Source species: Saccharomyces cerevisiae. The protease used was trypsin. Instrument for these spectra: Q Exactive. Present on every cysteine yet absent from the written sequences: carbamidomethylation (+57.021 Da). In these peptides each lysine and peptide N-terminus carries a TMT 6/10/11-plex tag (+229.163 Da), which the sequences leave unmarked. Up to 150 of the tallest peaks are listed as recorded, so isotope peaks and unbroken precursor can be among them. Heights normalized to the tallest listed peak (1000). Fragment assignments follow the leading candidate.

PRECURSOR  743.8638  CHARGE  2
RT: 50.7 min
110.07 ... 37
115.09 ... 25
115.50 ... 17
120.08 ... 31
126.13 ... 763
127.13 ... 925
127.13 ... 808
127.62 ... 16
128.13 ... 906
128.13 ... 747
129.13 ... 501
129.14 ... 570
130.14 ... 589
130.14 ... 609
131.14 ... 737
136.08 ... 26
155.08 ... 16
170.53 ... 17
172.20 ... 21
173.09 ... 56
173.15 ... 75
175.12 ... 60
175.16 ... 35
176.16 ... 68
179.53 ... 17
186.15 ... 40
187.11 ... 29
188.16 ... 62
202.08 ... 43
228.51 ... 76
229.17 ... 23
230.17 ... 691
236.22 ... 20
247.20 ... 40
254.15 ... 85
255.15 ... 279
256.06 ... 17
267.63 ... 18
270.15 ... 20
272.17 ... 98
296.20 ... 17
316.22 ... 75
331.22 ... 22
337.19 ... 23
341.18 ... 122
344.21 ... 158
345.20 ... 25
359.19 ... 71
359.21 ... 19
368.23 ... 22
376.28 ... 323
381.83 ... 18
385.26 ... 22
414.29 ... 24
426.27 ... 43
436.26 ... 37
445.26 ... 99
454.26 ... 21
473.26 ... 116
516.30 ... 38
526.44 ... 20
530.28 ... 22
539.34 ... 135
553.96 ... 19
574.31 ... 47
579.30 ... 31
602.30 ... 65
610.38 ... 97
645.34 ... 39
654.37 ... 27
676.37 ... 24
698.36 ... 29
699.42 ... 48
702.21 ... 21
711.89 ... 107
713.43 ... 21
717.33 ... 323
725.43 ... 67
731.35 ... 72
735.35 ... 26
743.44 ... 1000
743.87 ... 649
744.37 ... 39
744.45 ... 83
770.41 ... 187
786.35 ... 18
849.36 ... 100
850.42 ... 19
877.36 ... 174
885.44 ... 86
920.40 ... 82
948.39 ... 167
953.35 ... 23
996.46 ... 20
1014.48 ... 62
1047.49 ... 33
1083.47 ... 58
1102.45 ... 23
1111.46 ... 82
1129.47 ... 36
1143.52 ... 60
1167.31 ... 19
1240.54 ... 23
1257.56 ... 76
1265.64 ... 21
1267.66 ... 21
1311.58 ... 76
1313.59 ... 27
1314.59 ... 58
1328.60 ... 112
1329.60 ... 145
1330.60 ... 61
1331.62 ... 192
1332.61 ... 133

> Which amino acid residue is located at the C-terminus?
That is lysine (K).

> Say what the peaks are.
reporter ion 126.13; reporter ion 127.13; reporter ion 127.13; reporter ion 128.13; reporter ion 128.13; reporter ion 129.13; reporter ion 129.14; reporter ion 130.14; reporter ion 130.14; reporter ion 131.14; immonium Y 136.08; whole tag 230.17; a1 316.22; b1 344.21; y1 376.28; a2 445.26; b2 473.26; y2 539.34; a3 574.31; b3 602.30; y3 610.38; b4 717.33; p-NH3 2+ 735.35; p 2+ 743.87; p 2+ 13C 744.37; y4 770.41; a5 849.36; b5 877.36; y5 885.44; a6 920.40; b6 948.39; y6-H2O 996.46; y6 1014.48; a7 1083.47; b7 1111.46; y7 1143.52

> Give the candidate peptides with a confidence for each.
{"NEEDCAYK": "very high"}

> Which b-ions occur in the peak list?
b1, b2, b3, b4, b5, b6 and b7.